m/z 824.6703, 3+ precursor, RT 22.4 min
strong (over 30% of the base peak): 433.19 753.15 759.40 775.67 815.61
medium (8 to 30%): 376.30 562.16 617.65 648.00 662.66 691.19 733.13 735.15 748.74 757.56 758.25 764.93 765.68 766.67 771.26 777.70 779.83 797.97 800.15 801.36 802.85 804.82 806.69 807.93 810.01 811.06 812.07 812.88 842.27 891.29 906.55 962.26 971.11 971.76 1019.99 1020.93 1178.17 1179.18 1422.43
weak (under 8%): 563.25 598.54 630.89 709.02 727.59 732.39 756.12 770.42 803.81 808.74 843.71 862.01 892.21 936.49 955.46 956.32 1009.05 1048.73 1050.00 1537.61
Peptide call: (tmt)-STDDYS(ph)EADEDDEEEGK(tmt)
Chance of being right: 0.90
Chemical formula: C91[13C]8H149N20[15N]2O49P; Mass error: +4.1 ppm; Backbone bonds with an ion: 8 of 16; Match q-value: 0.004; Protein: Remodeling and spacing factor 1 (Rsf1, E9PWW9); Protein positions: 1281-1297; Protein's organism: Mus musculus
Peak assignments: y1+ at 376.30; y2+ at 433.19; y3+ at 562.16; y3+ M+1 at 563.25; b9-H3PO4++ at 598.54; b4+ or y9++ at 648.00; b10-H3PO4++ at 662.66; y4+ at 691.19; b12-H3PO4++ at 777.70; b5+ at 811.06; b13-H3PO4++ at 842.27; b13++ at 891.29; b14-H3PO4++ at 906.55; b15-H3PO4++ at 971.11; b16++ at 1048.73; b8+ at 1178.17; b8+ M+1 at 1179.18; b10+ at 1422.43; b11+ at 1537.61

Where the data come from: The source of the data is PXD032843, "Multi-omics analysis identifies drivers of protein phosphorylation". The material is from Mus musculus. The sample: strain: Collaborative Cross strains (mixed in multiplex); material: liver; treatment: fasted 6 hours; extract: Fe-NTA phosphopeptide enrichment; multiplexed samples: male and female mice of 58 Collaborative Cross strains plus pooled reference. Peptides were generated by digestion with trypsin. The fragments were produced by CID. Fragment tolerance: 0.5 m/z.